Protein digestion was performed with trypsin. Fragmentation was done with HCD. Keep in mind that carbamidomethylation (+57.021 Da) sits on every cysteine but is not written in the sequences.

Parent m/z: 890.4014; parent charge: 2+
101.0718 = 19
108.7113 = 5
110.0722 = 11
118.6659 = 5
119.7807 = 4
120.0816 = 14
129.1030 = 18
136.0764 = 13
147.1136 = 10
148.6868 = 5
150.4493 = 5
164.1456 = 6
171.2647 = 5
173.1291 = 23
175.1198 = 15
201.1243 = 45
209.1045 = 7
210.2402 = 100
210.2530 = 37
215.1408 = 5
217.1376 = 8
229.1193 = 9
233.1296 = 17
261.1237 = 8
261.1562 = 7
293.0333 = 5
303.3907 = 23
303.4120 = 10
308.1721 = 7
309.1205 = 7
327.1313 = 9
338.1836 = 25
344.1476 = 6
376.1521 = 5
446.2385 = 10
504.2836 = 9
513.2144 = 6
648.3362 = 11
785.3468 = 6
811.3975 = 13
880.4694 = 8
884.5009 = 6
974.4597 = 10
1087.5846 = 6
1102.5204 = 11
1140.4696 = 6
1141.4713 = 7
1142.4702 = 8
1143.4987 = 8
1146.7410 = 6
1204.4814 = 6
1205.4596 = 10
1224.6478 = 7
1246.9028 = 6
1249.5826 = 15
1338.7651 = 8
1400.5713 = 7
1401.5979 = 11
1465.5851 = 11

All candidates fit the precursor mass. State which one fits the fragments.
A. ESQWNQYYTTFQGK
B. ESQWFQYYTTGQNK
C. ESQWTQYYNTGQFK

Answer: B, ESQWFQYYTTGQNK.

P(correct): 90%
Fragment annotation:
147.1136,y1
261.1562,y2
446.2385,y4
648.3362,y6
811.3975,y7
974.4597,y8
1102.5204,y9
1249.5826,y10
129.1030,y1-H2O
327.1313,b3-H2O
513.2144,b4-H2O
101.0718,immonium Q
120.0816,immonium F
136.0764,immonium Y